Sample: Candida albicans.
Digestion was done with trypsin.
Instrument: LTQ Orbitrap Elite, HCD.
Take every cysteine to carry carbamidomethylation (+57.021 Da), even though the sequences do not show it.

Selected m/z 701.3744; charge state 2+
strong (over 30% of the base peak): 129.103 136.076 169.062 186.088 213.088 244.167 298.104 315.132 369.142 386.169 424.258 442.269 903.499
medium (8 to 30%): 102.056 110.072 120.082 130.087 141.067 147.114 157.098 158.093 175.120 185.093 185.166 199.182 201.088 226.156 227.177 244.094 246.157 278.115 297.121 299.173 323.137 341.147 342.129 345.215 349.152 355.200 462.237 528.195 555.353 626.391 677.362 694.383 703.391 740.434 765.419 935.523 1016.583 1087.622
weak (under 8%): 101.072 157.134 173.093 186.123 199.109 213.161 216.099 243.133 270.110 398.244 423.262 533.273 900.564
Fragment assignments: y2 = 244.167, b2 = 186.088, y4 = 442.269, b3 = 315.132, y4-H2O = 424.258, y8 = 903.499, y1-H2O = 129.103, b4-NH3 = 369.142, b4 = 386.169, b2-NH3 = 169.062, Y immonium = 136.076, b3-NH3 = 298.104, int(YNA) = 349.152, y1 = 147.114, int(NE) = 244.094, y9 = 1016.583, int(EA) = 201.088, y7 = 740.434, int(AIYN) = 462.237, E immonium = 102.056, y2-H2O = 226.156, int(YN) = 278.115, y5 = 555.353, y10 = 1087.622, b3-H2O = 297.121, int(NAI) = 299.173, a2 = 158.093, y1-NH3 = 130.087, y3 = 345.215, y6 = 626.391, int(NE-CO) = 216.099, int(EA-CO) = 173.093, int(PT) = 199.109
Potential peptides:
* ANEAIYNAIPTPK [secure]
Mods: none
Elemental formula: C63H100N16O20
Theoretical neutral mass: 1400.7300 Da
Protein: Mitochondrial thiamine pyrophosphate carrier 1 (MIR1, Q5AP79)
Location: 194-206